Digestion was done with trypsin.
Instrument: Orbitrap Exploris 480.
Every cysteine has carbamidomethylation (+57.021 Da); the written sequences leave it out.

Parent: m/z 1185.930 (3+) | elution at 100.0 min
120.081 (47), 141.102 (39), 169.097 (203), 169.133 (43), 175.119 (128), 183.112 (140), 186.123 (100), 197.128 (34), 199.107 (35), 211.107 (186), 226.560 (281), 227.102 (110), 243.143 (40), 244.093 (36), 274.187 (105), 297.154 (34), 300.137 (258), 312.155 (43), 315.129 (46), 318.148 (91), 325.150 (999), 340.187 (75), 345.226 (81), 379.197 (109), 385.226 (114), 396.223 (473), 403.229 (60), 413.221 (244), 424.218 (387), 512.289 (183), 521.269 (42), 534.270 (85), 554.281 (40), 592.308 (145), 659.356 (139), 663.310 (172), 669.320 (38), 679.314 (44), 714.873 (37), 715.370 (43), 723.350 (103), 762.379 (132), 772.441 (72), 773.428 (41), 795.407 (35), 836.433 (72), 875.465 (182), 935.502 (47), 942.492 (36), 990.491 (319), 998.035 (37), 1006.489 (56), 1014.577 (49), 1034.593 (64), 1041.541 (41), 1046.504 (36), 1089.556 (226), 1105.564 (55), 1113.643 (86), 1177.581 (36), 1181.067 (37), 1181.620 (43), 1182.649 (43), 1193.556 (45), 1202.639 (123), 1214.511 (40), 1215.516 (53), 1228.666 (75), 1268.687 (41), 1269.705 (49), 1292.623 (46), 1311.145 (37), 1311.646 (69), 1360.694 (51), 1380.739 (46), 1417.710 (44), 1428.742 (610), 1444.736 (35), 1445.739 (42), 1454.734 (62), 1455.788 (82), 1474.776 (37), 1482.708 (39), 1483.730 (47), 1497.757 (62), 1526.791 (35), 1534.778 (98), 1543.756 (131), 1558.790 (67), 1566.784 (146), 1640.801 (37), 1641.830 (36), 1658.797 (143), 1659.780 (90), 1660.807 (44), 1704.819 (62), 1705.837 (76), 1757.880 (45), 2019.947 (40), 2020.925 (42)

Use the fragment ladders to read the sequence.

At charge 3+, a precursor m/z of 1185.930 gives a neutral mass of 3554.768 Da.

y ladder from the C-terminus, baseline water + proton = 19.018:
y1 175.119: +156.101 = R
y2 274.187: +99.068 = V
y3 403.229: +129.042 = E
y4 534.270: +131.041 = M
y5 663.310: +129.040 = E
y6 762.379: +99.069 = V
y7 875.465: +113.086 = L/I
y8 990.491: +115.026 = D
y9 1089.556: +99.065 = V
y10 1202.639: +113.083 = L/I
y12 1428.742: +226.103 = possibly E + P (order not shown)
y13 1543.756: +115.014 = D
y14 1658.797: +115.041 = D
Delta mass, final y ion to intact peptide (MH+): 1896.98 = a gap that this step does not resolve

Series: b; read from: N-terminus; start: a proton (1.007):
b? 211.107: +210.100 = a gap that this step does not resolve
b? 325.150: +114.043 = N
b? 424.218: +99.068 = V
b? 521.269: +97.051 = P
b? 592.308: +71.039 = A
b? 723.350: +131.042 = M
b? 836.433: +113.083 = L/I
b? 935.502: +99.069 = V

b 935.502 plus y 1658.797 differs from the neutral mass plus two protons by 962.48 = a gap that this step does not resolve

Putting the steps together: [210.100]NVPAMLV[962.48]DD[226.103]LVDLVEMEVR. This is not a full sequence. Mass does not tell L from I, so L stands for either.

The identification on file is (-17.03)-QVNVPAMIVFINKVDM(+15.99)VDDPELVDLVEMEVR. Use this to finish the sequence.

(-17.03)-QV accounts for the 210.100 gap (calc. 210.100).
FINKVDM(+15.99)V accounts for the 962.48 gap (calc. 962.490).
PE accounts for the 226.103 gap (calc. 226.095).
The peptide's calculated mass is 3554.771 Da.

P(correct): 0.99
Peak annotations:
| m/z | ion |
|---|---|
| 325.15 | b3 |
| 1428.74 | y12 |
| 396.22 | a4 |
| 424.22 | b4 |
| 990.49 | y8 |
| 300.14 | int. PAM |
| 413.22 | int. PAMI |
| 1089.56 | y9 |
| 169.10 | int. PA |
| 211.11 | b2 |
| 512.29 | int. PAMIV |
| 875.47 | y7 |
| 663.31 | y5 |
| 1566.78 | y27++ |
| 592.31 | b6 |
| 1658.80 | y14 |
| 183.11 | a2 |
| 659.36 | int. PAMIVF |
| 762.38 | y6 |
| 1543.76 | y13 |
| 175.12 | y1 |
| 1202.64 | y10 |
| 227.10 | int. PE |
| 274.19 | y2 |
| 723.35 | b7 |
| 1534.78 | y27-CH4SO++ |
| 534.27 | y4 |
| 340.19 | int. PEL |
| 836.43 | b8 |
| 1311.65 | y22++ 13C |
| 403.23 | y3 |
| 120.08 | immonium F |
| 935.50 | b9 |
| 715.37 | y12++ 13C |
| 169.13 | int. VP-CO |
| 521.27 | b5 |
| 554.28 | int. PELVD |
| 243.14 | int. NK |
| 141.10 | int. PA-CO |
| 1181.07 | y20++ |
| 714.87 | y12++ |
| 1311.15 | y22++ |
| 1177.58 | b21++ |
| 199.11 | int. PE-CO |
| 197.13 | int. VP |
| 297.15 | a3 |